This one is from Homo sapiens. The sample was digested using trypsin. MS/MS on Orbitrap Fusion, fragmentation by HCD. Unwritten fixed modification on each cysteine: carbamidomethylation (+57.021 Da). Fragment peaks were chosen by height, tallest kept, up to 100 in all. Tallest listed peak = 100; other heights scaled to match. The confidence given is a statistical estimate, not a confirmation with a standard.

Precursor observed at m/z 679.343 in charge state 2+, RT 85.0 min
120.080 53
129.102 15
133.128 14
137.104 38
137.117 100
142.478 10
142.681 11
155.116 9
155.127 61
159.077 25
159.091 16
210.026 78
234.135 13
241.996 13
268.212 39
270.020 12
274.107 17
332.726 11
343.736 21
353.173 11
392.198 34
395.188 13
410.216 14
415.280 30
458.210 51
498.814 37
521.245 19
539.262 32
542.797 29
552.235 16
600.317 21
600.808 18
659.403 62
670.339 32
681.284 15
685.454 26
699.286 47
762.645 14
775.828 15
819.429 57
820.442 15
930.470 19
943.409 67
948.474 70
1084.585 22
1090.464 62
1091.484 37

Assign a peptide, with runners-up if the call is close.
1. TGDK(+8)ECPFFIK(+8) (confident)

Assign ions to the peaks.
Imm-F at 120.080; y1-H2O at 137.117; y1 at 155.127; b2 at 159.077; y2 at 268.212; b3 at 274.107; b4-H2O at 392.198; b4 at 410.216; y3 at 415.280; b5-H2O at 521.245; b5 at 539.262; y8(2+) at 542.797; y9(2+) at 600.317; y5 at 659.403; precursor-H2O(2+) at 670.339; b6-H2O at 681.284; b6 at 699.286; y6 at 819.429; y7-H2O at 930.470; b8 at 943.409; y7 at 948.474; y8 at 1084.585; b9 at 1090.464